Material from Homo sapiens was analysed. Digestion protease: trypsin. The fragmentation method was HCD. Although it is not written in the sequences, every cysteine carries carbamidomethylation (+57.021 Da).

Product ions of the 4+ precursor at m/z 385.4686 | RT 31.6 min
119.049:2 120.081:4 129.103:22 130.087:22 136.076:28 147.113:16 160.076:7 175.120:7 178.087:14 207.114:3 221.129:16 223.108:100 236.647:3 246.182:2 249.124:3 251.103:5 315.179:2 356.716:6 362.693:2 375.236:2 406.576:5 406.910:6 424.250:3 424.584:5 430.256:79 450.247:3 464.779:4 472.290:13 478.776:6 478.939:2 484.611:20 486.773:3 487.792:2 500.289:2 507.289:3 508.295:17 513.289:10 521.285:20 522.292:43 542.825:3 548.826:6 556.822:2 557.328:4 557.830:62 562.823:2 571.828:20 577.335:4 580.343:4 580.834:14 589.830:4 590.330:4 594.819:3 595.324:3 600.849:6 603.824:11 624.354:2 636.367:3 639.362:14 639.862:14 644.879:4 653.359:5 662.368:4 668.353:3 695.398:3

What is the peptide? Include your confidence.
SYASRIQRPFSVK
Certainty: near certain

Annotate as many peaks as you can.
F immonium = 120.081 | y1-H2O = 129.103 | y1-NH3 = 130.087 | Y immonium = 136.076 | y1 = 147.113 | a2 = 223.108 | y2 = 246.182 | b2 = 251.103 | int(ASR) = 315.179 | y10+++ = 406.576 | y10+++ iso1 = 406.910 | y11+++ = 430.256 | y12+++ = 484.611 | y8++ = 487.792 | b9-H2O++ = 521.285 | y9-NH3++ = 557.328 | y5 = 577.335 | b10-H2O++ = 594.819 | b10-H2O++ iso1 = 595.324 | y10-NH3++ = 600.849 | b10++ = 603.824 | y11-NH3++ = 636.367 | y11++ = 644.879

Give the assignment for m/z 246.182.
The peak at m/z 246.182 comes from y2, that is, the last 2 residues (VK), charge 1+.

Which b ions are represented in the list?
b2 and b10.

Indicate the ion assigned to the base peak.
m/z 223.108 is a2: the first 2 residues (SY), charge 1+, minus CO.

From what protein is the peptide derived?
Tyrosine 3-monooxygenase (TH, P07101), residues 477 to 489.